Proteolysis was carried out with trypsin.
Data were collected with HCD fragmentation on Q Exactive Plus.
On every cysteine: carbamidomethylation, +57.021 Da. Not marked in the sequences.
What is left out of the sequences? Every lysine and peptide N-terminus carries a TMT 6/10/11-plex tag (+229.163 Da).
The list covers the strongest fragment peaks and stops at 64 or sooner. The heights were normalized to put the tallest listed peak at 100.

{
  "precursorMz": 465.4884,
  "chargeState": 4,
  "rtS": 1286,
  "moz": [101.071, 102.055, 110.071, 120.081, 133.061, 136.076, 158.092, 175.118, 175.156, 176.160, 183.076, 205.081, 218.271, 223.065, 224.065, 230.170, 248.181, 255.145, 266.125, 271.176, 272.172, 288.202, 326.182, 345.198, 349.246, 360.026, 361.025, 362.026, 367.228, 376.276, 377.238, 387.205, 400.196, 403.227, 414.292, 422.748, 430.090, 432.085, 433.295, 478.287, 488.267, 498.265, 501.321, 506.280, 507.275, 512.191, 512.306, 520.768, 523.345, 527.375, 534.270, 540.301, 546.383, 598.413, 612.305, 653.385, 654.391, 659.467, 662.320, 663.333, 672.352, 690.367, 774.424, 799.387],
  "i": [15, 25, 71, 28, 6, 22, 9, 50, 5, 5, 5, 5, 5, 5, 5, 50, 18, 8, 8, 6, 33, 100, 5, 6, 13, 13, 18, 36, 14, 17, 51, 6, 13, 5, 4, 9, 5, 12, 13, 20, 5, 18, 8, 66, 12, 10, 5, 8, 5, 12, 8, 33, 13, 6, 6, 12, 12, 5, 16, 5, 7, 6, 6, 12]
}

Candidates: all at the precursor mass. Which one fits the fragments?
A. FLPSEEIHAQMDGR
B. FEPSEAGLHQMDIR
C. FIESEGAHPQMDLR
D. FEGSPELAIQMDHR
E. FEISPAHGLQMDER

Pick B, FEPSEAGLHQMDIR. A count of matched b and y ions gives 2 for A, 11 for B, 7 for C, 5 for D and 3 for E.

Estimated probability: 0.99
Identified fragments:
288.202,y2
110.071,imm(H)
506.280,b2
377.238,b1
175.118,y1
230.170,tag ion
120.081,imm(F)
102.055,imm(E)
478.287,a2
101.071,imm(Q)
400.196,y6 2+
349.246,a1
799.387,y6
512.191,HQMD internal
158.092,y1-NH3
534.270,y4
266.125,HQ internal
520.768,y9 2+
672.352,b4-H2O
690.367,b4
271.176,y2-NH3
488.267,b2-H2O
663.333,b10 2+
403.227,y3